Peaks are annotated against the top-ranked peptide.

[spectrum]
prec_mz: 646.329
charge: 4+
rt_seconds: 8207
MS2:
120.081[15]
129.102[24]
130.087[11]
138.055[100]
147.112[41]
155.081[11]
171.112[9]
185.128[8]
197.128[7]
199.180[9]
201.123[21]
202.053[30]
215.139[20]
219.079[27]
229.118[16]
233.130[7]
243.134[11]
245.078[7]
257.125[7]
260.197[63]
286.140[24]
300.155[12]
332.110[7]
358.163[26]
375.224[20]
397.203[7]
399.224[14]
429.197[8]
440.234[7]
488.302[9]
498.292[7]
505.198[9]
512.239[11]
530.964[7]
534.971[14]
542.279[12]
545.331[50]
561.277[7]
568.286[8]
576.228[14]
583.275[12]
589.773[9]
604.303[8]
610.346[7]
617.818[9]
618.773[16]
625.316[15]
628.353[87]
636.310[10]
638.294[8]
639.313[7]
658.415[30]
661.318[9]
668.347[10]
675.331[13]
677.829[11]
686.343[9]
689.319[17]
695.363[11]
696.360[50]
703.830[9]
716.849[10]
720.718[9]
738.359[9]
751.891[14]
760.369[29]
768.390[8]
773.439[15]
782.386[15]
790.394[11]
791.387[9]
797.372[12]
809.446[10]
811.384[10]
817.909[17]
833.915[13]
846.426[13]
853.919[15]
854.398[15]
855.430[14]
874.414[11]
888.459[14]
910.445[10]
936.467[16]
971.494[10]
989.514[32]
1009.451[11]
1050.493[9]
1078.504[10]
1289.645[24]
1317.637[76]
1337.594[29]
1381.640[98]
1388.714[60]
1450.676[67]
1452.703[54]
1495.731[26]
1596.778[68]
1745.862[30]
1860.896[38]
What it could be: unassigned
Measured neutral mass: 2581.287 Da

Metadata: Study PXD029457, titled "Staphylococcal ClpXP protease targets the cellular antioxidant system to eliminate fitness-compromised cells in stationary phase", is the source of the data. The sample derives from Staphylococcus aureus. Digestion was done with trypsin. Spectra from Orbitrap Fusion Lumos.